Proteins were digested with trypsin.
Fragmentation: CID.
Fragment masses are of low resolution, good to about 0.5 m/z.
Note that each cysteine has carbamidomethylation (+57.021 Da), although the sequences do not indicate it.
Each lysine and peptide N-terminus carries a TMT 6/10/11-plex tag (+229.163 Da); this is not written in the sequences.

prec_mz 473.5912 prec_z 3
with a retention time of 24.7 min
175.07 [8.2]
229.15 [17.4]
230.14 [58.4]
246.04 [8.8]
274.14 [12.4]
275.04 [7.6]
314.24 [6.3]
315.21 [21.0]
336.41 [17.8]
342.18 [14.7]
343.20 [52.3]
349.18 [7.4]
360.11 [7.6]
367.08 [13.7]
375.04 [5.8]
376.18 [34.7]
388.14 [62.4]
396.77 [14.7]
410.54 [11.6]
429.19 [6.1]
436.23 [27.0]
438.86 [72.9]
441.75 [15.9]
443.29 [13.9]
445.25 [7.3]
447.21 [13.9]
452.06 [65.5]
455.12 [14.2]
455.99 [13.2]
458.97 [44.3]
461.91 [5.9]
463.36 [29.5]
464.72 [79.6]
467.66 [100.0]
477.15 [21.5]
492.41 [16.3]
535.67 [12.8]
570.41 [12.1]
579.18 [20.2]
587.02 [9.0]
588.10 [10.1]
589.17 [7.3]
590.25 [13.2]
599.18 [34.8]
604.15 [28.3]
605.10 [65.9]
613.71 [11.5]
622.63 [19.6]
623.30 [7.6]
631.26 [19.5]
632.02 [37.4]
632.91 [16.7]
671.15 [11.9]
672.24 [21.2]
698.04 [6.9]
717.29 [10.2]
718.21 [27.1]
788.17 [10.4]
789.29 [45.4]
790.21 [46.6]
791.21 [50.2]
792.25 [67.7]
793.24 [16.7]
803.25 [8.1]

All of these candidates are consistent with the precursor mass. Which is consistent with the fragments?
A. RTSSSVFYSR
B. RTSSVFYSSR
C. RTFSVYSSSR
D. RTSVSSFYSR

C fits best. The number of matched b and y ions is 6 for A, 5 for B, 10 for C and 3 for D.

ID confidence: almost certain
Peaks accounted for: [(175.07, "y1"), (349.18, "y3"), (436.23, "y4"), (467.66, "prec-H2O^3"), (492.41, "b6^2"), (535.67, "b7^2"), (570.41, "b8-H2O^2"), (579.18, "b8^2"), (599.18, "y5"), (623.30, "b9^2")]